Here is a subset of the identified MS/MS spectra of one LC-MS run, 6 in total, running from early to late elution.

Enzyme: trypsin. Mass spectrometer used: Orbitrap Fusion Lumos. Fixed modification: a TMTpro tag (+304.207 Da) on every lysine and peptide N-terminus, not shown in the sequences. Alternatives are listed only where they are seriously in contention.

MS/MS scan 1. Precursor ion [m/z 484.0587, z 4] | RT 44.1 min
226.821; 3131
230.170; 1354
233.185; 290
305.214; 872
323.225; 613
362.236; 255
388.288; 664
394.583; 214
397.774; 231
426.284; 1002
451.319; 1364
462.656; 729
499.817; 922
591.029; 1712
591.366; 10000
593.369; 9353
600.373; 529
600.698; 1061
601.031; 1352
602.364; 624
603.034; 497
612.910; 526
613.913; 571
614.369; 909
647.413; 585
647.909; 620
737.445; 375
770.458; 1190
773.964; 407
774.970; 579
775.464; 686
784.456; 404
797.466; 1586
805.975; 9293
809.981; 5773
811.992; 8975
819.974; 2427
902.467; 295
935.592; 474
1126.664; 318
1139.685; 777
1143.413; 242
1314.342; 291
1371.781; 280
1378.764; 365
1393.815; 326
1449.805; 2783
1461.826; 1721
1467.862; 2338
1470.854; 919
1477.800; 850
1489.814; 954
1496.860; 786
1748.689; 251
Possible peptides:
#1 GKGFAGTVKR (prob. 90%)
Mods: only the fixed ones
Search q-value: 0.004
Observed mass: 1932.206 Da
Peak labels: 935.592 y6, 1139.685 y8 +GF, 362.236 b1 +G, 397.774 b2++ +K, 426.284 b3++ +G, 499.817 b4++ +F, 614.369 b7++ +AGT, 305.214 intact tag

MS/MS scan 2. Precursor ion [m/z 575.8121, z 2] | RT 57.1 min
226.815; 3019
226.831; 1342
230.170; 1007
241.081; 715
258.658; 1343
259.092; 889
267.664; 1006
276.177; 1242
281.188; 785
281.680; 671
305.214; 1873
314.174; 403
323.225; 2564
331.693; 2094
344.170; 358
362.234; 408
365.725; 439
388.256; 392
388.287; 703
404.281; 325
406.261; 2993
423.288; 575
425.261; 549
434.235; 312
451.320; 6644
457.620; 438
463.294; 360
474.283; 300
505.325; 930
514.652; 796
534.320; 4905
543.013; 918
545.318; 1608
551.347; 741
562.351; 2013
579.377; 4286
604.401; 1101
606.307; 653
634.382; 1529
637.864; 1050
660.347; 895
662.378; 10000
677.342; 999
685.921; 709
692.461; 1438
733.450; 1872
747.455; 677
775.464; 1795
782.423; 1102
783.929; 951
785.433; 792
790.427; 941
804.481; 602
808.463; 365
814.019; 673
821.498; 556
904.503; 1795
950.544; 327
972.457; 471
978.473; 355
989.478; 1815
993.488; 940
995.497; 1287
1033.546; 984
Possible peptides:
#1 ADDALWR (prob. 90%)
Mods: only the fixed ones
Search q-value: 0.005
Observed mass: 1149.610 Da
Peak labels: 474.283 y3 +LWR, 545.318 y4 +A, 660.347 y5 +D, 606.307 b3 +ADD, 677.342 b4 +A, 790.427 b5 +L, 344.170 y2-NH3, 305.214 intact tag
Likely also present: TQQIEELQK, 3+, precursor 575.67. Ions: 451.320 y1, 534.320 b2, 579.377 y2, 662.378 b3, 692.461 y3, 775.464 b4, 904.503 b5, 950.544 y5, 1033.546 b6

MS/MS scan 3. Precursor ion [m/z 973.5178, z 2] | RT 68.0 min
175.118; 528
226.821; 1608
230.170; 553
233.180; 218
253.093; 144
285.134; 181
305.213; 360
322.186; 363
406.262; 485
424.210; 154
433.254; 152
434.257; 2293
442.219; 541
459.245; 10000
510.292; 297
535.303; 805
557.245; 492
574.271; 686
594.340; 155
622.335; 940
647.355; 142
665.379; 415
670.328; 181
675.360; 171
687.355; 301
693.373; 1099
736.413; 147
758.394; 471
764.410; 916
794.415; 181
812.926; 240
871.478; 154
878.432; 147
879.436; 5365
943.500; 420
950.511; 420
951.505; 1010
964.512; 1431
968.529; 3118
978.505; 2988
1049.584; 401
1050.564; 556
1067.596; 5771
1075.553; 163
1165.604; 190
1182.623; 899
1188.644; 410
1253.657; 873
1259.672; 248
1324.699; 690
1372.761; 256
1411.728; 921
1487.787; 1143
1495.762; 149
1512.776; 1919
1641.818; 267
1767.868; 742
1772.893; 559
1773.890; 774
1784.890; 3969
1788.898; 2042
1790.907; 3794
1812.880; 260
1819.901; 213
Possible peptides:
#1 ETSAADVPLAIDHFR (prob. 99%)
Mods: only the fixed ones
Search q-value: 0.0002
Observed mass: 1945.021 Da
Peak labels: 175.118 y1 +R, 322.186 y2 +F, 459.245 y3 +H, 574.271 y4 +D, 687.355 y5 +I, 758.394 y6 +A, 871.478 y7 +L, 968.529 y8 +P, 1067.596 y9 +V, 1182.623 y10 +D, 1253.657 y11 +A, 1324.699 y12 +A, 1411.728 y13 +S, 1512.776 y14 +T, 434.257 b1 +E, 535.303 b2 +T, 622.335 b3 +S, 693.373 b4 +A, 764.410 b5 +A, 879.436 b6 +D, 978.505 b7 +V, 1075.553 b8 +P, 1188.644 b9 +L, 1259.672 b10 +A, 1372.761 b11 +I, 1487.787 b12 +D, 812.926 b13++ +H, 442.219 y3-NH3, 557.245 y4-NH3, 670.328 y5-NH3, 950.511 y8-H2O, 951.505 y8-NH3, 1049.584 y9-H2O, 1050.564 y9-NH3, 1165.604 y10-NH3, 1495.762 y14-NH3, 675.360 b4-H2O, 406.262 a1, 594.340 a3, 665.379 a4, 736.413 a5, 964.512 precursor-H2O++, 253.093 DH internal, 285.134 HF internal, 510.292 PLAID internal, 305.213 intact tag

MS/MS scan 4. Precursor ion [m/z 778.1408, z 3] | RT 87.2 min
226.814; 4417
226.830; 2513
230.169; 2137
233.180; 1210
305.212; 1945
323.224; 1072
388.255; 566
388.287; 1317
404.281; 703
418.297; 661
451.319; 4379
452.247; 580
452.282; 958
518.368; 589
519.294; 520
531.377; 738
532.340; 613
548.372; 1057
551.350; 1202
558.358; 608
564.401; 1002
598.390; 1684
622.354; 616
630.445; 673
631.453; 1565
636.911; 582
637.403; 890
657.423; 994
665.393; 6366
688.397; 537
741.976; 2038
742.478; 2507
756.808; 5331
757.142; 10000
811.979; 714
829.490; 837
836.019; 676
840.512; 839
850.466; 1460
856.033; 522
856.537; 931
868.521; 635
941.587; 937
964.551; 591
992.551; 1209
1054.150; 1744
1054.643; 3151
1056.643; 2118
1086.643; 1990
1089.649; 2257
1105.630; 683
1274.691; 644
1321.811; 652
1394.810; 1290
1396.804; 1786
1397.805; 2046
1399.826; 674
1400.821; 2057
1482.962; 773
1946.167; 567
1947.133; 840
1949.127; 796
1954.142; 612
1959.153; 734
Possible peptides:
#1 M[Oxidation]GLVEPLKELFK (prob. 90%)
Mods: oxidation on M1
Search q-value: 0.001
Observed mass: 2331.401 Da
Peak labels: 451.319 y1 +K, 598.390 y2 +F, 840.512 y4 +EL, 636.911 y5++ +K, 1482.962 y7 +PL, 741.976 y7++, 856.033 y9++ +VE, 452.247 b1 +M[Oxidation], 622.354 b3 +GL, 850.466 b5 +VE, 558.358 b3-CH4SO, 657.423 b4-CH4SO, 756.808 precursor-CH4SO+++, 305.212 intact tag, 742.478 y7++ isotope, 757.142 precursor-CH4SO+++ isotope, 856.537 y9++ isotope

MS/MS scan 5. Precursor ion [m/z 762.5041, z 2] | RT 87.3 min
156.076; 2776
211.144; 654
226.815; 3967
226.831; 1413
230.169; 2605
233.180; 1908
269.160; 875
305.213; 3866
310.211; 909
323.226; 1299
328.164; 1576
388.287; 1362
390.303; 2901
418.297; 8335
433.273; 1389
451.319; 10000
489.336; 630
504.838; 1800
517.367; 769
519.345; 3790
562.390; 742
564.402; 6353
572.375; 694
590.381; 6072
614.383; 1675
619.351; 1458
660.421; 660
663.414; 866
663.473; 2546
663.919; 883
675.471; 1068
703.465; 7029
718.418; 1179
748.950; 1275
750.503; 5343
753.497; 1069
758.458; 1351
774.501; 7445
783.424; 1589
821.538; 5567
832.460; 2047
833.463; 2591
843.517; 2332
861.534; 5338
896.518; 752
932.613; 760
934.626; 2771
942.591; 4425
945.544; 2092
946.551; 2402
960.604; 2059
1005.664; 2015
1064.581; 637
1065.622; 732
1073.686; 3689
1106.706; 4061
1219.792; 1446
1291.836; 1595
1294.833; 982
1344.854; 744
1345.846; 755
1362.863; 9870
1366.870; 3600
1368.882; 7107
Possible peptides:
#1 LTALASVLK (prob. 99%)
Mods: only the fixed ones
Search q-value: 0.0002
Observed mass: 1522.994 Da
Peak labels: 451.319 y1 +K, 564.402 y2 +L, 663.473 y3 +V, 750.503 y4 +S, 821.538 y5 +A, 934.626 y6 +L, 1005.664 y7 +A, 1106.706 y8 +T, 418.297 b1 +L, 519.345 b2 +T, 590.381 b3 +A, 703.465 b4 +L, 774.501 b5 +A, 861.534 b6 +S, 960.604 b7 +V, 1073.686 b8 +L, 572.375 b3-H2O, 843.517 b6-H2O, 942.591 b7-H2O, 390.303 a1, 562.390 a3, 675.471 a4, 932.613 a7, 753.497 precursor-H2O++, 305.213 intact tag

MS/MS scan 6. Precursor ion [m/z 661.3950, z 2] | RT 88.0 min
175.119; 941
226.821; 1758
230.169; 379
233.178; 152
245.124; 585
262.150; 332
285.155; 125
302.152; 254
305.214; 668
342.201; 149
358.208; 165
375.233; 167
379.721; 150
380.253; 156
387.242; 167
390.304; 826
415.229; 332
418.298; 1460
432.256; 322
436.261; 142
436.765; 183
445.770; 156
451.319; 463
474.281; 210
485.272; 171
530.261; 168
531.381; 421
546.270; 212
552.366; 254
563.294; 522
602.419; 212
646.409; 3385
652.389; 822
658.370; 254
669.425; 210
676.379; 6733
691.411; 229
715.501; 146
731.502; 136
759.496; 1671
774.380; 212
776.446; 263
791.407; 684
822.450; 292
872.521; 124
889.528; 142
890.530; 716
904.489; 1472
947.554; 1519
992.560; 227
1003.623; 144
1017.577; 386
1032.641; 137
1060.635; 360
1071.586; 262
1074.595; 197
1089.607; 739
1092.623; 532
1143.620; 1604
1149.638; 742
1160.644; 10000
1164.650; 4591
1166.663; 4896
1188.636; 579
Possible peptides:
#1 ILDIMGLSR (prob. 99%)
Mods: only the fixed ones
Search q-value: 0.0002
Observed mass: 1320.775 Da
Peak labels: 175.119 y1 +R, 262.150 y2 +S, 375.233 y3 +L, 432.256 y4 +G, 563.294 y5 +M, 676.379 y6 +I, 791.407 y7 +D, 904.489 y8 +L, 418.298 b1 +I, 531.381 b2 +L, 646.409 b3 +D, 759.496 b4 +I, 890.530 b5 +M, 947.554 b6 +G, 1060.635 b7 +L, 245.124 y2-NH3, 358.208 y3-NH3, 415.229 y4-NH3, 546.270 y5-NH3, 658.370 y6-H2O, 774.380 y7-NH3, 872.521 b5-H2O, 390.304 a1, 1032.641 a7, 652.389 precursor-H2O++, 302.152 IMG internal, 342.201 LDI internal, 305.214 intact tag